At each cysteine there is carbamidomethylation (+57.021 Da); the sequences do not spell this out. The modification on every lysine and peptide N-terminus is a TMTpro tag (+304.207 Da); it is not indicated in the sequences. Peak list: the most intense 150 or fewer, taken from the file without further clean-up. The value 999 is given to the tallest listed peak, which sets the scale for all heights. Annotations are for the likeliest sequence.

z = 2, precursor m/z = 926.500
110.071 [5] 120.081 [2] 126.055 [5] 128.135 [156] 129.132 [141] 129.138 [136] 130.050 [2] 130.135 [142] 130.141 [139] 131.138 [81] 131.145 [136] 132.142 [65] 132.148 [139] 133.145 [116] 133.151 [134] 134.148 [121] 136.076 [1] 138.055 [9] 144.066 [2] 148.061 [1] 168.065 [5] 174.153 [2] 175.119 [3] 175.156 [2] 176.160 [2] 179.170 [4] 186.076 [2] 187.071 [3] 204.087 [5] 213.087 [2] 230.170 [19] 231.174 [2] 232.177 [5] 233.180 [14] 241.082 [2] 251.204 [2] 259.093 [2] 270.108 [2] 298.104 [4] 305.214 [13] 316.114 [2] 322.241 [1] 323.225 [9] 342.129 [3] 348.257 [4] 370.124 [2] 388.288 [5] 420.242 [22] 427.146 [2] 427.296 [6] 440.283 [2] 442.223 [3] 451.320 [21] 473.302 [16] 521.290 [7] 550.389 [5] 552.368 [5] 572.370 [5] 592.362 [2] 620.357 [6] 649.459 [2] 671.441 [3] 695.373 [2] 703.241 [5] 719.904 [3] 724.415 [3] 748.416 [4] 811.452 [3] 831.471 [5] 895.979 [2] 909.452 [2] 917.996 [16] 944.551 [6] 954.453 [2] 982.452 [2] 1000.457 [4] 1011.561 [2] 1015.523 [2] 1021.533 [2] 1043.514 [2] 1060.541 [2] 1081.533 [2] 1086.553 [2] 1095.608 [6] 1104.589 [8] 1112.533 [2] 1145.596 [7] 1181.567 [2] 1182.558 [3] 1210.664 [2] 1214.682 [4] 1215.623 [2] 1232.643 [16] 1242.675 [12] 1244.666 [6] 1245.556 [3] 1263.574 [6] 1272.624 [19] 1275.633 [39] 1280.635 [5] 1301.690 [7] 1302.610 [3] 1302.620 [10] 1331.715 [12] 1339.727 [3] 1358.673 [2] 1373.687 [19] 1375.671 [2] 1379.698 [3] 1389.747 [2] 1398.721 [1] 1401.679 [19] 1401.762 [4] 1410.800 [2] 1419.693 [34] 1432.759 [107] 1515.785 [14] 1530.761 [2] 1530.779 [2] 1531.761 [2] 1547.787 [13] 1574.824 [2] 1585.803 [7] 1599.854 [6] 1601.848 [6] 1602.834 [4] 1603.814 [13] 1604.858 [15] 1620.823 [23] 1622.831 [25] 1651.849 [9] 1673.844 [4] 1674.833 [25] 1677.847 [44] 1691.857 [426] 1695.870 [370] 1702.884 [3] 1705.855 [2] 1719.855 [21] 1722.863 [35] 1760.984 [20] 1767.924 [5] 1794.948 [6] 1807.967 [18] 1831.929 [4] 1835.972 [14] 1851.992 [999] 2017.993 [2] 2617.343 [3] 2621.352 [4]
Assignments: no assignments
Match: no peptide assigned

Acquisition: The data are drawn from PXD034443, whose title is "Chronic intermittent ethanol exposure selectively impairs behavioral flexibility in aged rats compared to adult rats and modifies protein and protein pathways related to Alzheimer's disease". The sample is from Rattus norvegicus. Recorded for this sample: material: hippocampus; time: aged (70 weeks old at start); tmt mix: ethanol gavage and water gavage rats; fraction: 4. The protease here was trypsin. Instrument: Q Exactive HF.